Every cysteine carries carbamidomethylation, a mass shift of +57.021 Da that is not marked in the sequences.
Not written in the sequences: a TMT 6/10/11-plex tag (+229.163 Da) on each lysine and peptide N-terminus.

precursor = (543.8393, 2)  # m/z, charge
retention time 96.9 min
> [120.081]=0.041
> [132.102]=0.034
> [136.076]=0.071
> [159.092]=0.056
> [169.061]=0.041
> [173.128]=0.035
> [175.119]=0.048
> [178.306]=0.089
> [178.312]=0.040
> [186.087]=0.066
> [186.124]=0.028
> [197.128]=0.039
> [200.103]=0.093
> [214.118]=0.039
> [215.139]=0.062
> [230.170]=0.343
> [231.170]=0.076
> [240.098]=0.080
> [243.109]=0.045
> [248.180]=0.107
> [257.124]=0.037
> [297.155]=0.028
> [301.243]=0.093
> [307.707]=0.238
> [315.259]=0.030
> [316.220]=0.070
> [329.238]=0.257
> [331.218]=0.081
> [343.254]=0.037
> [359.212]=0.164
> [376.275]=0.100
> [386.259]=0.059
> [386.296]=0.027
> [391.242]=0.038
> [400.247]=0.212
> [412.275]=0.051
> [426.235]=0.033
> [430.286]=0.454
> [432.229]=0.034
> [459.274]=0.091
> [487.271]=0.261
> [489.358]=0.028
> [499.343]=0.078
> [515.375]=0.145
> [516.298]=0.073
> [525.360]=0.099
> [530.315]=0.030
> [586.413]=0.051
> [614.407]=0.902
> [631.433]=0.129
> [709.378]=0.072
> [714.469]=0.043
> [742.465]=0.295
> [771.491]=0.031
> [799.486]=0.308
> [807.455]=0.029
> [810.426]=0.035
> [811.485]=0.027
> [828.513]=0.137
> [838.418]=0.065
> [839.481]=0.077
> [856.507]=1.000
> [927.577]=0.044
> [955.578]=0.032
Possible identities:
- VTIAQGGVL (0.99)
Mods: only the fixed ones
Molecular formula: C46[13C]4H88N11[15N]O14
Backbone bonds with an ion: 7 of 8
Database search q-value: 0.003
Stretches of unproven order: I3-A4
Matched peaks: y1 +L = 132.102 | y2 +V = 231.170 | b1 +V = 329.238 | b2 +T = 430.286 | b4 +IA = 614.407 | b5 +Q = 742.465 | b6 +G = 799.486 | b7 +G = 856.507 | b8 +V = 955.578 | b2-H2O = 412.275 | b3-H2O = 525.360 | b7-NH3 = 839.481 | a1 = 301.243 | a3 = 515.375 | a4 = 586.413 | a5 = 714.469 | a6 = 771.491 | a7 = 828.513 | a8 = 927.577 | int(QG) = 186.087 | int(TI-H2O) = 197.128 | int(AQ) = 200.103 | int(GGV) = 214.118 | int(TI) = 215.139 | int(QGG) = 243.109 | int(AQG) = 257.124 | cleaved tag = 230.170

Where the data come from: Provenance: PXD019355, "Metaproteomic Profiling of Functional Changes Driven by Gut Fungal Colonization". The biological source of the sample is Mus musculus. Sample details: material: jejunal tissue. Protease for the digest: trypsin. The fragmentation method was HCD, and the measurements were made on Orbitrap Fusion Lumos.